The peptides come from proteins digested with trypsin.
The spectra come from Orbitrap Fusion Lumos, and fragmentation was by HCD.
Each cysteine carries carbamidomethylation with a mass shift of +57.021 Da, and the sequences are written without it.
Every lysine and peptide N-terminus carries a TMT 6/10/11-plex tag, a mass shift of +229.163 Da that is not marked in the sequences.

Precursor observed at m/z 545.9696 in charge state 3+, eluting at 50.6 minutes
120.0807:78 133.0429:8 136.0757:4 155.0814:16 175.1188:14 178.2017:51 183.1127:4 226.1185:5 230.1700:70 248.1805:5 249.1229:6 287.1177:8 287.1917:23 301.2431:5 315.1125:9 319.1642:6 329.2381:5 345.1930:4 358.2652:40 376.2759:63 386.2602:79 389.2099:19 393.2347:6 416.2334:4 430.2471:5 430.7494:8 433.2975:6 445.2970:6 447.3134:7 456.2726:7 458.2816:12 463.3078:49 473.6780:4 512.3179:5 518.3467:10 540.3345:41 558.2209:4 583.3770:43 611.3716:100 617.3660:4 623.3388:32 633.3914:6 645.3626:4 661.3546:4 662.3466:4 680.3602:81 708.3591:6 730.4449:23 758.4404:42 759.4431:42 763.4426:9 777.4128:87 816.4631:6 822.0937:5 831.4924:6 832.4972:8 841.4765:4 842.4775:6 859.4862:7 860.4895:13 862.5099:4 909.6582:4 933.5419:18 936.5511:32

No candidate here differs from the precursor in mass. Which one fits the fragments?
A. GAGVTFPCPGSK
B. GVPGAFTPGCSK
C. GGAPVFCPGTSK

B: GVPGAFTPGCSK.

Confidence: 99%
Ions assigned:
Imm-F	120.0807
Imm-C(cam)	133.0429
PG internal	155.0814
PGA internal	226.1185
tag ion	230.1700
FT internal	249.1229
b1	287.1917
PGC internal	315.1125
a2	358.2652
y1	376.2759
b2	386.2602
y5^2	389.2099
y2-H2O	445.2970
y2	463.3078
b4	540.3345
a5	583.3770
b5	611.3716
y3	623.3388
y4-H2O	662.3466
y4	680.3602
a6	730.4449
b6	758.4404
y5	777.4128
a7	831.4924
b7-H2O	841.4765
b7	859.4862